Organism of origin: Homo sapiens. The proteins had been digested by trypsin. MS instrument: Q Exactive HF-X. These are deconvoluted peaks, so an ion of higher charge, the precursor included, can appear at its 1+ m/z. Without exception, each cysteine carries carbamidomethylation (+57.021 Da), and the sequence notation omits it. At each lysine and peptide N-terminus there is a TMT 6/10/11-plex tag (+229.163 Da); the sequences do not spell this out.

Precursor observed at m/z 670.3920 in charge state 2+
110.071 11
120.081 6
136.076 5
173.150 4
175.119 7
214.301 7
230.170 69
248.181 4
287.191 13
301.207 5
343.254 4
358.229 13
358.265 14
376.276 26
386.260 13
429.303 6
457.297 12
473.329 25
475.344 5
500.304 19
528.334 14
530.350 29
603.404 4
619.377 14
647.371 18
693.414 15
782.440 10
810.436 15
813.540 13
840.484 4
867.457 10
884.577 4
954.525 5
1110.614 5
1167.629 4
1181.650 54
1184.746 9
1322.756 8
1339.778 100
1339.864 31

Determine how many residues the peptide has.
8 amino acid residues.

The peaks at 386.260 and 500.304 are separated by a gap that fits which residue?
Spacing 114.044 -> asparagine (N), residue mass 114.043.

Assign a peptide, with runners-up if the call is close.
* GVNFYGPK | 99%

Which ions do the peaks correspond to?
p+ 1339.778, cleaved tag 230.170, y3+ 530.350, y1+ 376.276, y2+ 473.329, b3+ 500.304, b4+ 647.371, y4+ 693.414, b5+ 810.436, a2+ 358.265, a4+ 619.377, b2+ 386.260, b1+ 287.191, b6+ 867.457, a5+ 782.440, immonium F 120.081, y6+ 954.525, immonium Y 136.076, y5+ 840.484

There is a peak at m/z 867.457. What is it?
The peak at m/z 867.457 is the ion b6+, which here means the first 6 residues (GVNFYG), charge 1+.

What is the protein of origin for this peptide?
DDB1- and CUL4-associated factor 8 (DCAF8, Q5TAQ9), residues 439 to 446.